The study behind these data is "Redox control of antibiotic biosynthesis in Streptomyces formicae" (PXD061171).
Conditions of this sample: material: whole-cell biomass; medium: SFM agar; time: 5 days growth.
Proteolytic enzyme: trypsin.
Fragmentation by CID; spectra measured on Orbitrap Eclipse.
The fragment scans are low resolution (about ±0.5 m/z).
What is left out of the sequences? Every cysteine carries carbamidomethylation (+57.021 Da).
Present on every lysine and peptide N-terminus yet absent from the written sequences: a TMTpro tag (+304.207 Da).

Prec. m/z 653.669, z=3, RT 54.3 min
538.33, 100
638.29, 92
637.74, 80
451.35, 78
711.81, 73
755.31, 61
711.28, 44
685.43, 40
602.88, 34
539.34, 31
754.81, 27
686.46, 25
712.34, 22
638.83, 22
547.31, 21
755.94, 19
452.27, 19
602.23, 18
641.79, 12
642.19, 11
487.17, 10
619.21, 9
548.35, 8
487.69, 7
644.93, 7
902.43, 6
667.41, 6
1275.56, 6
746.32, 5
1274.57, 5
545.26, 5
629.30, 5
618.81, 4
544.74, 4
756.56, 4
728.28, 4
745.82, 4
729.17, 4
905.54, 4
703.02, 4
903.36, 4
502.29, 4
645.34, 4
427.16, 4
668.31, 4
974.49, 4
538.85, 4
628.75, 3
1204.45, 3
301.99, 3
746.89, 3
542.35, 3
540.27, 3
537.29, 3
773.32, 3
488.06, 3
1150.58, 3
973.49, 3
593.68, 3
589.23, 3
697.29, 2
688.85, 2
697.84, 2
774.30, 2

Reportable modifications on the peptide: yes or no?
No reportable modification.

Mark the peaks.
451.35: y1 +K | 538.33: y2 +S | 685.43: y3 +F | 547.31: b2 +NQ | 773.32: b4 +PE | 902.43: b5 +E | 973.49: b6 +A | 487.17: b6++ | 544.74: b7++ +D | 602.23: b8++ +D | 1274.57: b9 +A | 638.29: b9++ | 711.81: b10++ +F | 754.81: b11++ +S | 667.41: y3-H2O | 452.27: y1 isotope | 548.35: b2 isotope | 903.36: b5 isotope

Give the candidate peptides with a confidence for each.
NQPEEADDAFSK [99%]

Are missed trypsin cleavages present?
None.